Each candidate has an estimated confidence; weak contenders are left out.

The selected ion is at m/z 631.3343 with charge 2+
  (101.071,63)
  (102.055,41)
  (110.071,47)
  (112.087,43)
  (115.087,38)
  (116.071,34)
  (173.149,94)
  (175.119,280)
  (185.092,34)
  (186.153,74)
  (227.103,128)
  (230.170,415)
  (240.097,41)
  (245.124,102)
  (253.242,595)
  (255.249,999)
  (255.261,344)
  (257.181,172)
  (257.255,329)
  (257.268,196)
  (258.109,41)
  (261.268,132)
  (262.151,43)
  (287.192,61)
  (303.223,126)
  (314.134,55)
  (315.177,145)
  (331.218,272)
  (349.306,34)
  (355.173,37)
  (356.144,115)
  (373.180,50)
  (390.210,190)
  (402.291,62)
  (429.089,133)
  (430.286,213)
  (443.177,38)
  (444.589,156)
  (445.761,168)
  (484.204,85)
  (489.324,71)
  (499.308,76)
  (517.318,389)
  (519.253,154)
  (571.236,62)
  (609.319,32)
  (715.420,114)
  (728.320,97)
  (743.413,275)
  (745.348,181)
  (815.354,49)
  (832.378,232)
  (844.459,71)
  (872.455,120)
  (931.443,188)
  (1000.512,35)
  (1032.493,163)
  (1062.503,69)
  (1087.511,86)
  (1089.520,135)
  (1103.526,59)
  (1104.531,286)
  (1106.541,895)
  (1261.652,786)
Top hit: [TMT6plex]-TVSPEEQSR (confidence 99%)
Modified residues: a TMT 6/10/11-plex tag on the N-terminus
Matched intensity: 47%
Cleavages seen: 7 of 8
Source protein: Zgc:85932 (A0A3Q2EF94)
Neutral mass: 1260.654 Da
Peak labels:
  (101.071,63) = imm Q
  (102.055,41) = imm E
  (110.071,47) = unassigned
  (112.087,43) = imm R-NH3
  (115.087,38) = unassigned
  (116.071,34) = unassigned
  (173.149,94) = unassigned
  (175.119,280) = y(1)
  (185.092,34) = unassigned
  (186.153,74) = unassigned
  (227.103,128) = unassigned
  (230.170,415) = whole tag
  (240.097,41) = unassigned
  (245.124,102) = y(2)-NH3
  (253.242,595) = unassigned
  (255.249,999) = unassigned
  (255.261,344) = unassigned
  (257.181,172) = unassigned
  (257.255,329) = unassigned
  (257.268,196) = unassigned
  (258.109,41) = unassigned
  (261.268,132) = unassigned
  (262.151,43) = y(2)
  (287.192,61) = unassigned
  (303.223,126) = a(1)
  (314.134,55) = SPE internal
  (315.177,145) = unassigned
  (331.218,272) = b(1)
  (349.306,34) = unassigned
  (355.173,37) = unassigned
  (356.144,115) = PEE internal
  (373.180,50) = y(6)++
  (390.210,190) = y(3)
  (402.291,62) = a(2)
  (429.089,133) = unassigned
  (430.286,213) = b(2)
  (443.177,38) = SPEE internal
  (444.589,156) = unassigned
  (445.761,168) = unassigned
  (484.204,85) = PEEQ internal
  (489.324,71) = a(3)
  (499.308,76) = b(3)-H2O
  (517.318,389) = b(3)
  (519.253,154) = y(4)
  (571.236,62) = PEEQS internal
  (609.319,32) = unassigned
  (715.420,114) = a(5)
  (728.320,97) = y(6)-NH3
  (743.413,275) = b(5)
  (745.348,181) = y(6)
  (815.354,49) = y(7)-NH3
  (832.378,232) = y(7)
  (844.459,71) = a(6)
  (872.455,120) = b(6)
  (931.443,188) = y(8)
  (1000.512,35) = b(7)
  (1032.493,163) = unassigned
  (1062.503,69) = unassigned
  (1087.511,86) = unassigned
  (1089.520,135) = unassigned
  (1103.526,59) = unassigned
  (1104.531,286) = unassigned
  (1106.541,895) = unassigned
  (1261.652,786) = precursor

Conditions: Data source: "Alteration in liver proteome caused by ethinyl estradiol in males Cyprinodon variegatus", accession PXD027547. Biological source: Cyprinodon variegatus. Experimental condition: run type: fraction series; material: liver; sex: male; TMT mix: 5 ethinyl estradiol 100 ng/L pools and 5 solvent control (DMSO) pools; time: 7 days exposure. For digestion, trypsin was used. Instrument | LTQ Orbitrap Elite.